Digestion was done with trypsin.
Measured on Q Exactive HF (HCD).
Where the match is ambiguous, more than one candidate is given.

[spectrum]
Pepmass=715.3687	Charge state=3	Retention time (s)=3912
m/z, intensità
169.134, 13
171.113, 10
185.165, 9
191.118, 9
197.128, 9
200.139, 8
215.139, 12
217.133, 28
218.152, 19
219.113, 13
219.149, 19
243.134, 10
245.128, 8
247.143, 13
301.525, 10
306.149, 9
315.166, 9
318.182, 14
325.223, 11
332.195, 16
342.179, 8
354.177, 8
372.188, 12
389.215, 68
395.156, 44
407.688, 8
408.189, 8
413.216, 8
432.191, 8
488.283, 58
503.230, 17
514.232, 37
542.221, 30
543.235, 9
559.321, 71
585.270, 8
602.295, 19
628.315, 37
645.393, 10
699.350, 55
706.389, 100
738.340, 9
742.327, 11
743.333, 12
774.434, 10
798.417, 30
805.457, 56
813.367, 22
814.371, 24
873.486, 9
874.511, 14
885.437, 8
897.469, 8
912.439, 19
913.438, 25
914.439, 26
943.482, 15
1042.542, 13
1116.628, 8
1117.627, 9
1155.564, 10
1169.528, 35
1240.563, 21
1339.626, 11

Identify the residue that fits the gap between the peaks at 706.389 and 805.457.
Gap 99.068: valine (V), residue mass 99.068.

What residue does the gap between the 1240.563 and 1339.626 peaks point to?
The observed gap, 99.063, agrees with the residue mass of valine (V), 99.068.

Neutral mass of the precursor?
2143.084 Da; that is (m/z − 1.00728) times 3.

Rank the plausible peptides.
[Gln->pyro-Glu]-QADPFPVKGMDAVVFAVGNAK
Confidence in the match: almost certain, 99%

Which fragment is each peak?
169.134 int. PV-28, 171.113 int. AV, 191.118 int. FA-28, 197.128 int. PV, 200.139 y2-18, 217.133 int. PF-28, 218.152 y2, 219.113 int. FA, 219.149 int. VF-28, 245.128 int. PF, 247.143 int. VF, 315.166 y3-17, 318.182 int. VFA, 325.223 int. PVK, 332.195 y3, 342.179 int. PFP, 372.188 y4-17, 389.215 y4, 395.156 b4, 432.191 int. KGMD, 488.283 y5, 514.232 a5, 542.221 b5, 559.321 y6, 585.270 b11(2+), 628.315 int. PVKGMD, 706.389 y7, 738.340 b7, 805.457 y8, 1169.528 b11, 1240.563 b12, 1339.626 b13

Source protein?
4-hydroxyphenylpyruvate dioxygenase (hppD, A0ABY6I8Q6), residues 14 to 34.

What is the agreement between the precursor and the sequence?
The theoretical m/z is 715.3663, which gives an error of +3.3 ppm.

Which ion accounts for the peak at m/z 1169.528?
The ion b11 gives the peak at m/z 1169.528; it corresponds to the first 11 residues (QADPFPVKGMD), charge 1+.

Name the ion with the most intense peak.
That's y7 at m/z 706.389, in other words the last 7 residues (FAVGNAK), charge 1+.